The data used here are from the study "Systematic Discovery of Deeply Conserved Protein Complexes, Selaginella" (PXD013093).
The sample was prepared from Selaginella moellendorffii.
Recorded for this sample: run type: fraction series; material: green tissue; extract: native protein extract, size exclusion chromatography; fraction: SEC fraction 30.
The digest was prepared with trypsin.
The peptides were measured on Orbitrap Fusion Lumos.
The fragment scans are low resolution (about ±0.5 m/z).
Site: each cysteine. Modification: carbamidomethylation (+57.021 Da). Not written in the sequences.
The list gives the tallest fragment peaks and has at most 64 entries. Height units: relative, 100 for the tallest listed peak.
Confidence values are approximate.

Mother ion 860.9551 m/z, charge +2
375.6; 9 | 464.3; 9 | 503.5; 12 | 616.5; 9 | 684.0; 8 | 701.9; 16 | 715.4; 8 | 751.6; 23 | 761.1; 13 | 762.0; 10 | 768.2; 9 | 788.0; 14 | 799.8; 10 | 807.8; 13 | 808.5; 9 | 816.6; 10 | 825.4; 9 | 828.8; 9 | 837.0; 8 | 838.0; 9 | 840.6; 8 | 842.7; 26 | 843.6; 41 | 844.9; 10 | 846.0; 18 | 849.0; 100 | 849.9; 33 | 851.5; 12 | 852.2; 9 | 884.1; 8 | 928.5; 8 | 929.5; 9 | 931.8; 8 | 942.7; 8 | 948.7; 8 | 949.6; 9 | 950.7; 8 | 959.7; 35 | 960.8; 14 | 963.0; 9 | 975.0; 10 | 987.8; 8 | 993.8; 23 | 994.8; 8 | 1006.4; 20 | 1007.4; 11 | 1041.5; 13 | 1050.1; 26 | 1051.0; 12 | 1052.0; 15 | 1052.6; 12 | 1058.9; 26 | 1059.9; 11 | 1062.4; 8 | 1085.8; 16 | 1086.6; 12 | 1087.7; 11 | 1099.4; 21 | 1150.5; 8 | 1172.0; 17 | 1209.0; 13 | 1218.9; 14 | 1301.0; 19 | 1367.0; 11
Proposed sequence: YASVELVDEVIQIDK (confident)
Modifications: none | Chemical formula: C77H125N17O27 | Monoisotopic mass: 1719.8931 Da | Cleavages seen: 8 of 14 | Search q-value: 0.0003 | Stretches of unproven order: Y1-V4, E9-V10, I13-K15
Fragment matches: 375.6 -> y3+, 503.5 -> y4+, 616.5 -> y5+, 844.9 -> y7+, 852.2 -> precursor-H2O++, 942.7 -> y8-NH3+, 959.7 -> y8+, 960.8 -> y8+ isotope, 1058.9 -> y9+, 1059.9 -> y9+ isotope, 1172.0 -> y10+, 1218.9 -> b11+, 1301.0 -> y11+